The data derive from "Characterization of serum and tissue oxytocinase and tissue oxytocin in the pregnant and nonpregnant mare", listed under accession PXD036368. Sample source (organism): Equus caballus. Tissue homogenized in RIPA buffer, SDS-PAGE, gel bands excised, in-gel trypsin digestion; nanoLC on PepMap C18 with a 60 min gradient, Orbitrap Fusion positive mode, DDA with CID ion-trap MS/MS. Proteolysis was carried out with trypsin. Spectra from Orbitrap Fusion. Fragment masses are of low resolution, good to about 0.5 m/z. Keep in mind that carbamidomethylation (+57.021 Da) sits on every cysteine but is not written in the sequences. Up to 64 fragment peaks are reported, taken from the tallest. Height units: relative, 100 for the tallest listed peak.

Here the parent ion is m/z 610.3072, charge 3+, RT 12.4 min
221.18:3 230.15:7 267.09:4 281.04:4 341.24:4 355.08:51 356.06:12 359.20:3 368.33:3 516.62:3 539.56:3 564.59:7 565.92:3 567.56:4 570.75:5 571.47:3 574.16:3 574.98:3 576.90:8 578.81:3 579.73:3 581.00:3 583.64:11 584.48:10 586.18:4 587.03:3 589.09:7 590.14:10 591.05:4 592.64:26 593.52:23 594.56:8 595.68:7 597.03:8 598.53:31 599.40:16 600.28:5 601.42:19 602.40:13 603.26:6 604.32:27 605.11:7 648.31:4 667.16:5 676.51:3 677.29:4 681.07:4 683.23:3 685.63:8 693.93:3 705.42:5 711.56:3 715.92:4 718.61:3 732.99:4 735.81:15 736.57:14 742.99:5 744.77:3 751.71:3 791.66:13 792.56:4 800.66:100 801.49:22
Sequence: TQETYETLKHEKPPQ
Posterior probability: 99%
Competing matches: nothing close
Molecular formula: C80H125N21O28 | Bond coverage: 4 of 14 | Neutral mass: 1827.900 Da | Order not fixed by the main ion series: E3-Y5, E6-H10, E11-Q15
Ion assignments: [(230.15, "b2+"), (576.90, "y14+++"), (598.53, "y5+"), (599.40, "y5+ iso1"), (604.32, "y10++"), (791.66, "y13-H2O++"), (800.66, "y13++")]